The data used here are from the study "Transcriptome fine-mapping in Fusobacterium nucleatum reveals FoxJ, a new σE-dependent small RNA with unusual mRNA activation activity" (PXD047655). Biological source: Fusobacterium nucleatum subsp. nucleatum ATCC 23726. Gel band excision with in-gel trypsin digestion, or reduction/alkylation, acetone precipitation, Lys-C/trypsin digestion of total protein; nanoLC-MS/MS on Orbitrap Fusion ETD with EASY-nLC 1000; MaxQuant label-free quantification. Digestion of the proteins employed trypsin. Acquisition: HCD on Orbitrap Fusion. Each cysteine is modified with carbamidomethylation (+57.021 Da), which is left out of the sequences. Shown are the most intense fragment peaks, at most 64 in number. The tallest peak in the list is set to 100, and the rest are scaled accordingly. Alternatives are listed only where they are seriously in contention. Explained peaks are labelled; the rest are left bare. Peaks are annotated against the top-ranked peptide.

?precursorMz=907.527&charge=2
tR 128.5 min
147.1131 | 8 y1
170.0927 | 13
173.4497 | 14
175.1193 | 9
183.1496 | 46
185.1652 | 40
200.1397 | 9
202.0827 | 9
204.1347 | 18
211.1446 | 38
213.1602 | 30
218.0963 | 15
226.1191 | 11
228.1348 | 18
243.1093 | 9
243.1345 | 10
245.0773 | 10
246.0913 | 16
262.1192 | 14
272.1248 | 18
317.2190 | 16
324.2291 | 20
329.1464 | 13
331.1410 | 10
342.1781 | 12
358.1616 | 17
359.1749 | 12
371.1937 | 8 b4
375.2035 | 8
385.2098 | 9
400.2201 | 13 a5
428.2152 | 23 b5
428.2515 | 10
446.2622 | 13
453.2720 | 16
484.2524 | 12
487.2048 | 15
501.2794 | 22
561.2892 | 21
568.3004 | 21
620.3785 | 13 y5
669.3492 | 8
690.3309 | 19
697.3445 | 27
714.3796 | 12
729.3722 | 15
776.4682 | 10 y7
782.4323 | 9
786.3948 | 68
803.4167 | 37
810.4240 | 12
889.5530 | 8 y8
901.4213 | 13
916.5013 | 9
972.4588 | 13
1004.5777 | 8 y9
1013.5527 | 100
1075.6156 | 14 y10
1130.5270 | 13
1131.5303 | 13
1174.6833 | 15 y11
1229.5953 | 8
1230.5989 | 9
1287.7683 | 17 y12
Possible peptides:
  VGVDGVIVADLGVFQVVK [90%]
Elemental formula: C84H140N20O24
Monoisotopic mass: 1813.0349 Da
Explained intensity: 12%
Bond coverage: 10 of 17
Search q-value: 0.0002
Source protein: Peptidase, U32 family (yegQ, D5RCV1)
Location: 91-108